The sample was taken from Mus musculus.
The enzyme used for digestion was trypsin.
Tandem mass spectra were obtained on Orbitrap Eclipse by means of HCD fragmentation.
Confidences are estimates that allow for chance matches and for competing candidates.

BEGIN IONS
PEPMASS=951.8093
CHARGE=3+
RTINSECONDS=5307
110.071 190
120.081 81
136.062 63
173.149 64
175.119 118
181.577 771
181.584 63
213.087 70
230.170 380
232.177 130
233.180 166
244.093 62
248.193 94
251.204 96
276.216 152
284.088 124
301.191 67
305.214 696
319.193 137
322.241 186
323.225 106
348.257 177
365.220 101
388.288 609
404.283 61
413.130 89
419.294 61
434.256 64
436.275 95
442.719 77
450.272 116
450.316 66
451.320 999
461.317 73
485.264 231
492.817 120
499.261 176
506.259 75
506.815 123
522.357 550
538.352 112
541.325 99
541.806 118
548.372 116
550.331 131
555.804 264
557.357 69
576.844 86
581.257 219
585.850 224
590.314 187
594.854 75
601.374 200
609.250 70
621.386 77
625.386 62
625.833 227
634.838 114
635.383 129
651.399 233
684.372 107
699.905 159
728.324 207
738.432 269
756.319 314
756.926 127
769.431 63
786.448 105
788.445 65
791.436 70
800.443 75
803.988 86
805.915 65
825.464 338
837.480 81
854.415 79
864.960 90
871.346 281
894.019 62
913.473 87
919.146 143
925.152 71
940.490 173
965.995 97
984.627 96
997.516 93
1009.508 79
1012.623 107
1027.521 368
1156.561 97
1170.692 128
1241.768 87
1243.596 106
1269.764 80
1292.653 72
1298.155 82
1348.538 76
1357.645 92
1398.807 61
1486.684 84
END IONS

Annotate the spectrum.
internal EN (244.093); b3-H3PO4++ (301.191); whole tag (305.214); b4-H3PO4++ (365.220); b5++ (442.719); b6-H3PO4++ (450.272); y1 (451.320); b1 (461.317); b6++ (499.261); b7-H3PO4++ (506.815); y2 (522.357); b8-H3PO4++ (550.331); b7++ (555.804); b9-H3PO4++ (585.850); b8-H2O++ (590.314); b3-H3PO4 (601.374); b9-H2O++ (625.833); b9++ (634.838); b10-H3PO4++ (635.383); y3 (651.399); b10++ (684.372); b11-H3PO4++ (699.905); y4 (738.432); b12-H3PO4++ (756.926); b5-H3PO4 (786.448); b13-H3PO4++ (800.443); b12++ (805.915); y5 (825.464); b14-H3PO4++ (864.960); prec-H3PO4+++ (919.146); y6 (940.490); b16-H3PO4++ (965.995); b6 (997.516); y7-H2O (1009.508); b7-H3PO4 (1012.623); y7 (1027.521); y8 (1156.561); b9-H3PO4 (1170.692); y9 (1243.596); b10-H3PO4 (1269.764); y10 (1357.645); b11-H3PO4 (1398.807); y11 (1486.684)

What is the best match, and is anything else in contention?
[TMTpro]-RAS[Phospho]QGLISAVENSESDSSEAK[TMTpro]
Probability: 99%

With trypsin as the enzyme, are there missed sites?
Yes: after R1 (1 in all).

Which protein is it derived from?
Telomere-associated protein RIF1 (Rif1, Q6PR54), residues 1526 to 1546.